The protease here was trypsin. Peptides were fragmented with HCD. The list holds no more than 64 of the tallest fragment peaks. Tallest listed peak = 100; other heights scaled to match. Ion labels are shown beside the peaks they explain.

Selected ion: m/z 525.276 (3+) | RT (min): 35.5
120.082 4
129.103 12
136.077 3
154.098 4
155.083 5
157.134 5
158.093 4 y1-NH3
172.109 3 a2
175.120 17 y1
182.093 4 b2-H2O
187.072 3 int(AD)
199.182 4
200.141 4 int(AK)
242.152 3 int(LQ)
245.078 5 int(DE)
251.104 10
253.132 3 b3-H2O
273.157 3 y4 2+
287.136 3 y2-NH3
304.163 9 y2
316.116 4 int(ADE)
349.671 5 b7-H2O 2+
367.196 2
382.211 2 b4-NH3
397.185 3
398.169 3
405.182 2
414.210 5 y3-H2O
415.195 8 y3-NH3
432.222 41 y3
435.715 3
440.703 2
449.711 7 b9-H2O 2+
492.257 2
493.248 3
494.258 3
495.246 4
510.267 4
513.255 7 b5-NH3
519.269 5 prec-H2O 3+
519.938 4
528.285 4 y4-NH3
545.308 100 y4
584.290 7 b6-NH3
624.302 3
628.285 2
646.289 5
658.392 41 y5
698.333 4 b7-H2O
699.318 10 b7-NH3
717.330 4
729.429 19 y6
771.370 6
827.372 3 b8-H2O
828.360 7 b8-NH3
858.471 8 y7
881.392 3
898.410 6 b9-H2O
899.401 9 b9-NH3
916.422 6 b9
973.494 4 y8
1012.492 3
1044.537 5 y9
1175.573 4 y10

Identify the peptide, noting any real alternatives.
QAAKMADEAILQER (0.99)

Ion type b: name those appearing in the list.
b9.

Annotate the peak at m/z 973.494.
m/z 973.494 corresponds to y8, i.e. the last 8 residues (DEAILQER), charge 1+.